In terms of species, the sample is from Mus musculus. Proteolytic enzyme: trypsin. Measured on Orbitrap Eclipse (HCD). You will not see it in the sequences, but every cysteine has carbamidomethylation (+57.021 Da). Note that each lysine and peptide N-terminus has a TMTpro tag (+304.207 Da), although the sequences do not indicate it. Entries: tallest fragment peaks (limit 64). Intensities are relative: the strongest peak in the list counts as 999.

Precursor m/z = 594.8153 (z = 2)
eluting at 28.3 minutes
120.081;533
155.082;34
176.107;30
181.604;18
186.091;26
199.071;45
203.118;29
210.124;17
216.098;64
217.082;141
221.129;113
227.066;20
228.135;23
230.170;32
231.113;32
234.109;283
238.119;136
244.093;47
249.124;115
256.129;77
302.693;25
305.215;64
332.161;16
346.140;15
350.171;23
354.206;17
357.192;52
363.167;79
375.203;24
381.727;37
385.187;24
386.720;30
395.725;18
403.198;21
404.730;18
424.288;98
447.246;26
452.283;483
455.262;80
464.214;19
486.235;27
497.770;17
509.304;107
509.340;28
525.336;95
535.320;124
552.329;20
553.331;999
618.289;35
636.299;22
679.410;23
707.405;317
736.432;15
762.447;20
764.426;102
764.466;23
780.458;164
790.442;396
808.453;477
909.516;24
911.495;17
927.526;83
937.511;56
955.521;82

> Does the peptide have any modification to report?
No, none to report.

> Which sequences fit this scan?
FTPGTFTN
ID confidence: confident, 98%

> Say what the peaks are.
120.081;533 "imm F"
155.082;34 "int. PG"
176.107;30 "unknown"
181.604;18 "unknown"
186.091;26 "unknown"
199.071;45 "unknown"
203.118;29 "unknown"
210.124;17 "unknown"
216.098;64 "y2-H2O+"
217.082;141 "y2-NH3+"
221.129;113 "int. TF-CO"
227.066;20 "unknown"
228.135;23 "unknown"
230.170;32 "unknown"
231.113;32 "int. TF-H2O"
234.109;283 "y2+"
238.119;136 "int. TPG-H2O"
244.093;47 "unknown"
249.124;115 "int. TF"
256.129;77 "int. TPG"
302.693;25 "unknown"
305.215;64 "tag ion"
332.161;16 "int. TFT-H2O"
346.140;15 "unknown"
350.171;23 "int. TFT"
354.206;17 "unknown"
357.192;52 "unknown"
363.167;79 "y3-H2O+"
375.203;24 "unknown"
381.727;37 "unknown"
385.187;24 "unknown"
386.720;30 "unknown"
395.725;18 "unknown"
403.198;21 "int. PGTF"
404.730;18 "unknown"
424.288;98 "a1+"
447.246;26 "unknown"
452.283;483 "b1+"
455.262;80 "unknown"
464.214;19 "y4-H2O+"
486.235;27 "unknown"
497.770;17 "unknown"
509.304;107 "unknown"
509.340;28 "unknown"
525.336;95 "a2+"
535.320;124 "b2-H2O+"
552.329;20 "unknown"
553.331;999 "b2+"
618.289;35 "y6-H2O+"
636.299;22 "y6+"
679.410;23 "a4+"
707.405;317 "b4+"
736.432;15 "unknown"
762.447;20 "unknown"
764.426;102 "unknown"
764.466;23 "unknown"
780.458;164 "a5+"
790.442;396 "b5-H2O+"
808.453;477 "b5+"
909.516;24 "unknown"
911.495;17 "unknown"
927.526;83 "a6+"
937.511;56 "b6-H2O+"
955.521;82 "b6+"

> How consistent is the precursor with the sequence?
Taking 594.8146 as the calculated m/z, the error equals +1.1 ppm.

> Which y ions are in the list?
y2 and y6.

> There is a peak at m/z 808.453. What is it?
m/z 808.453, ion b5+, the first 5 residues (FTPGT), charge 1+.

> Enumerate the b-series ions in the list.
b1, b2, b4, b5 and b6.